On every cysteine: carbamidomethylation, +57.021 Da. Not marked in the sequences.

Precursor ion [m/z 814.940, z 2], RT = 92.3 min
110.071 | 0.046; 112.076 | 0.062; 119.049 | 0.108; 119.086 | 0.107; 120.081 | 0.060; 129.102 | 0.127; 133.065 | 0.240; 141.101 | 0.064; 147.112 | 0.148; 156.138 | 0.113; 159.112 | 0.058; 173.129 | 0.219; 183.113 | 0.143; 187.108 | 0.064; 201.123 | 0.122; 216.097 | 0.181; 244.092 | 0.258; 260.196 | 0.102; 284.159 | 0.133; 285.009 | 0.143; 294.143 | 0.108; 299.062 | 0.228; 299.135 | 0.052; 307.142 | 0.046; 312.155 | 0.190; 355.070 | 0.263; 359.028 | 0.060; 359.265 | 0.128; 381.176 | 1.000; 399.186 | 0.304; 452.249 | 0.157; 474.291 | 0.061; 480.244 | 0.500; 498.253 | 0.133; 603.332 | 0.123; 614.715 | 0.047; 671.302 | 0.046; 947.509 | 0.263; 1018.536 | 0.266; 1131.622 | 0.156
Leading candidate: [Gln->pyro-Glu]-QSISVLAGSTVEDVLK - very strong, 99%
Elemental formula: C71H121N17O26; Monoisotopic mass: 1627.8669 Da; Explained intensity: 68%; Cleavages seen: 10 of 15; From protein: Transcobalamin-2 (TCN2, P20062); Location: 345-360; Protein's organism: Homo sapiens; Residues whose order the peaks leave open: Q1-I3, G8-V11
Peak annotations:
- y1-H2O, 129.102
- y1, 147.112
- internal-SV-CO, 159.112
- internal-SI-CO, 173.129
- internal-SI-H2O, 183.113
- internal-SV, 187.108
- internal-SI, 201.123
- internal-AGS, 216.097
- y2, 260.196
- a3, 284.159
- b3-H2O, 294.143
- b3, 312.155
- y3, 359.265
- b4-H2O, 381.176
- b4, 399.186
- y4, 474.291
- b5-H2O, 480.244
- b5, 498.253
- y5, 603.332
- y9, 947.509
- y10, 1018.536
- y11, 1131.622

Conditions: The sample was obtained from Homo sapiens. Culture supernatant (secretome) of primary HUVECs, protein digestion, shotgun LC-MS/MS on a Q Exactive orbitrap. Sample conditions: strain: HUVEC (primary human umbilical vein endothelial cells); treatment: untreated; method: shotgun LC-MS/MS, Q Exactive. The digest was prepared with trypsin. Fragmentation was carried out by HCD.